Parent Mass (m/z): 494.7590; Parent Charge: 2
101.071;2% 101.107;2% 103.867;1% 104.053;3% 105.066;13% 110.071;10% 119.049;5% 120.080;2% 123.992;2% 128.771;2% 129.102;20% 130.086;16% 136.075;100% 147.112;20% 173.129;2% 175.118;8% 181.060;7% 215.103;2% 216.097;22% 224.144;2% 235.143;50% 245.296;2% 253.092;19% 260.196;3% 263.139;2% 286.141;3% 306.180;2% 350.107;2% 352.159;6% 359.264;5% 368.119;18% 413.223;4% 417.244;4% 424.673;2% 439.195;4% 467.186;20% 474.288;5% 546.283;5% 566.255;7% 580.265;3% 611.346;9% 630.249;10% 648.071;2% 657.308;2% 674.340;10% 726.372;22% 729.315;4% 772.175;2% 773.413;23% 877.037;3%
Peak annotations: [(147.112, "y1"), (260.196, "y2"), (359.264, "y3"), (474.288, "y4"), (611.346, "y5"), (306.180, "y5^2"), (726.372, "y6"), (413.223, "y7^2"), (263.139, "b2"), (630.249, "b5"), (729.315, "b6"), (129.102, "y1-18"), (130.086, "y1-17"), (235.143, "a2"), (215.103, "internal VD"), (253.092, "internal DH"), (352.159, "internal VDH"), (368.119, "internal DHD"), (467.186, "internal VDHD"), (101.107, "Imm-K"), (110.071, "Imm-H"), (136.075, "Imm-Y")]
Assignment: YVDHDVLK
Reliability: 0.99
PTMs: none | Calculated monoisotopic mass: 987.5025 Da | Mass error: +0.9 ppm | Matched intensity: 71% | Bond coverage: 7 of 7 | Order not fixed by the main ion series: none

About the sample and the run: Digestion: trypsin. What were the spectra measured on? Q Exactive. Multiply charged fragments may be listed at their singly charged m/z, since the data were charge-deconvoluted.